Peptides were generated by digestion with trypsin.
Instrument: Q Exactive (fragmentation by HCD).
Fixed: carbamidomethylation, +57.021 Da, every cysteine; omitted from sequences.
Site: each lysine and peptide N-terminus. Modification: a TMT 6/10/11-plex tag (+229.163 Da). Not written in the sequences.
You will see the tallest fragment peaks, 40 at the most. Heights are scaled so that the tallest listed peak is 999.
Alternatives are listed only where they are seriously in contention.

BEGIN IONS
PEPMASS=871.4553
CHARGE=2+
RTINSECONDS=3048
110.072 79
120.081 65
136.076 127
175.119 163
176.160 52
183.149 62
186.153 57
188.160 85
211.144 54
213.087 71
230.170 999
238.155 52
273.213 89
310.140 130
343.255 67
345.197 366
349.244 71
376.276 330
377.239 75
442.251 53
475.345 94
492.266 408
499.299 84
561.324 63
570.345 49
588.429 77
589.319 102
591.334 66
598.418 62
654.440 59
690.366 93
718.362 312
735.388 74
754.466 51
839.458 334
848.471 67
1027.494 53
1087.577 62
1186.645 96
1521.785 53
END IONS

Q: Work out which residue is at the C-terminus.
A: Arginine (R).

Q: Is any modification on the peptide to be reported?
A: Yes, list oxidation on M11.

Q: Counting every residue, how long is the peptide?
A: 13 residues long.

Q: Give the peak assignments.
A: y1 +R at 175.119, b1 +F at 377.239, b2 +D at 492.266, b3 +V at 591.334, b5 +SG at 735.388, b6 +L at 848.471, y4-CH4SO at 499.299, y10-CH4SO at 1087.577, y11-CH4SO at 1186.645, a1 at 349.244, precursor-CH4SO²⁺ at 839.458, imm. F at 120.081, intact tag at 230.170

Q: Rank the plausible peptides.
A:
- FDVSGLTTEQM[Oxidation]LR (firm)

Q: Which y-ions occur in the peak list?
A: y1.

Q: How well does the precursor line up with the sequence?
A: The calculated m/z is 871.4532, so the error is +2.4 ppm.

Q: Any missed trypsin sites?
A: No site was missed.

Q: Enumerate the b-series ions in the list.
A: b1, b2, b3, b5 and b6.